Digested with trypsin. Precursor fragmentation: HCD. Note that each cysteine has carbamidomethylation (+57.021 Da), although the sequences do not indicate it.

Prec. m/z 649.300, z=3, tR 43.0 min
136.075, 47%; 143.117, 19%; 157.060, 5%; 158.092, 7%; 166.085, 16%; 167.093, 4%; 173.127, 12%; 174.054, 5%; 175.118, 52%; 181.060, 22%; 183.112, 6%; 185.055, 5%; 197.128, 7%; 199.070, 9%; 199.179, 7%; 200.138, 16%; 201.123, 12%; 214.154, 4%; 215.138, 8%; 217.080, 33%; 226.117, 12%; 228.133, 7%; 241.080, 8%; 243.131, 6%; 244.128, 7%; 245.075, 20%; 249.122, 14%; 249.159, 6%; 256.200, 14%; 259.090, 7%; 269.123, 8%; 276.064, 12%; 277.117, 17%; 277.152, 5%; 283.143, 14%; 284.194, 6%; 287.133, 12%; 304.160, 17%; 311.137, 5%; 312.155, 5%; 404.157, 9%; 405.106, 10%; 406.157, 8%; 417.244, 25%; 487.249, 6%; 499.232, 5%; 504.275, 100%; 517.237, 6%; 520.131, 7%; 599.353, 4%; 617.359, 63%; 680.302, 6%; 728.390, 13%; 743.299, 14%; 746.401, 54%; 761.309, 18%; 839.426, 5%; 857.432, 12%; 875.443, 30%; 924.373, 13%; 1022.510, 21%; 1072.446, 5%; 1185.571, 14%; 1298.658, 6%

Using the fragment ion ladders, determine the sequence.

Taking the precursor at m/z 649.300 with its charge of 3+, we get a neutral mass of 1944.878 Da.

y ladder, starting at 19.018 for water plus a proton, read from the C-terminus:
y1 175.118: +156.100 = R
y2 304.160: +129.042 = E
y3 417.244: +113.084 = L/I
y4 504.275: +87.031 = S
y5 617.359: +113.084 = L/I
y6 746.401: +129.042 = E
y7 875.443: +129.042 = E
y8 1022.510: +147.067 = F
y9 1185.571: +163.061 = Y
y10 1298.658: +113.087 = L/I
Gap between the last y ion and the whole peptide (MH+): 647.23 = a gap (residues unknown)

b series read N-terminus first; origin at a proton (1.007):
b2 245.075: +244.068 = a gap that fits D + E (order open)
b3 405.106: +160.031 = C(+57.02)
b4 520.131: +115.025 = D
b6 761.309: +241.178 = a gap that fits K + L/I (order open)
b7 924.373: +163.064 = Y

Given the precursor mass, the b ion at 520.131 and the y ion at 1298.658 break bonds that are 128.10 apart: K

The steps fix [244.068]CDKLYFEELSLER, where a mass stands for residues that they leave open. Any L could be I.

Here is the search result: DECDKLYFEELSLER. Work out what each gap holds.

- DE: calculated 244.070, observed 244.068
Its calculated mass is 1944.878 Da, and the precursor gives 1944.878.

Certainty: near certain, 99%
What each peak is:
y(1): 175.118
y(2): 304.160
y(3): 417.244
y(4): 504.275
y(5): 617.359
y(6): 746.401
y(7): 875.443
y(8): 1022.510
y(9): 1185.571
y(10): 1298.658
b(2): 245.075
b(3): 405.106
b(4): 520.131
b(6): 761.309
b(7): 924.373
y(1)-NH3: 158.092
y(2)-NH3: 287.133
y(4)-NH3: 487.249
y(4)-NH3(2+): 244.128
y(5)-H2O: 599.353
y(6)-H2O: 728.390
y(7)-H2O: 857.432
b(6)-H2O: 743.299
a(2): 217.080
int(LS-CO): 173.127
int(LS-H2O): 183.112
int(LS): 201.123
int(EL-CO): 215.138
int(EE-H2O): 241.080
int(EL): 243.131
int(FE-CO): 249.122
int(LY-CO): 249.159
int(EE): 259.090
int(CD): 276.064
int(FE): 277.117
int(LY): 277.152
int(YF-CO): 283.143
int(YF): 311.137
int(CDK): 404.157
int(FEE): 406.157
int(CDKL): 517.237
Y immonium: 136.075